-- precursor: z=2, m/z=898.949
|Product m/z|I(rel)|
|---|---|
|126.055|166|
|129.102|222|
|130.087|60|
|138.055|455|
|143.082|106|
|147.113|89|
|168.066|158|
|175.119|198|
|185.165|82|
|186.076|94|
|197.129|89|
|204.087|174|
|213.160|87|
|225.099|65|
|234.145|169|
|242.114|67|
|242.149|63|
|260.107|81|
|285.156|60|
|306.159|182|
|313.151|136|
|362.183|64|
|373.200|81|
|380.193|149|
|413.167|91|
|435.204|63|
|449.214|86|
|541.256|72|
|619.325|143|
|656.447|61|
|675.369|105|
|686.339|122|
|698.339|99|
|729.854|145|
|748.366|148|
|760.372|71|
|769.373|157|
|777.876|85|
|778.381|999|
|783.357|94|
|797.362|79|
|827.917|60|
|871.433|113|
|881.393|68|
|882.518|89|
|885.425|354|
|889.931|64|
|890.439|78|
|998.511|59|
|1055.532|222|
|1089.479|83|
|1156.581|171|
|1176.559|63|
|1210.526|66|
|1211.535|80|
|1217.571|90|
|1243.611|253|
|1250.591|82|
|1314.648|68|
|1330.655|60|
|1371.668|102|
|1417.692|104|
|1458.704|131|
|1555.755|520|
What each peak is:
ion	m/z
y1	175.12
y2	306.16
y3	435.20
y5	619.33
y6	748.37
y7	885.43
y8	998.51
y9	1055.53
y10	1156.58
y11	1243.61
y12	1314.65
y13	1371.67
y13²⁺	686.34
y14	1458.70
y14²⁺	729.85
y15	1555.76
y15²⁺	778.38
y16²⁺	827.92
b2	143.08
b3	242.15
y15-H2O²⁺	769.37
parent-NH3²⁺	890.44
internal-VP	197.13
internal-PSG	242.11
internal-PSGA	313.15
internal-IHE-H2O	362.18
internal-IHE	380.19
Rank 1: AAVPSGASTGIHEALEMR
Posterior probability: 99%
Modified residues: none | Calculated mass: 1795.8887 Da | Backbone bonds with an ion: 15 of 17 | Order not shown by the fragments: A14-L15

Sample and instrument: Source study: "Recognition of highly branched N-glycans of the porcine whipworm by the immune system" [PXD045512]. Origin (species): Trichuris suis. SDS-PAGE band excised, reduced, alkylated, in-gel trypsin digestion; nano-LC on Acclaim PepMap C18 (25 cm) with acetonitrile/formic acid gradient; Q Exactive HF Orbitrap, positive mode, top-10 HCD data-dependent acquisition. Enzymatic digestion was performed using trypsin.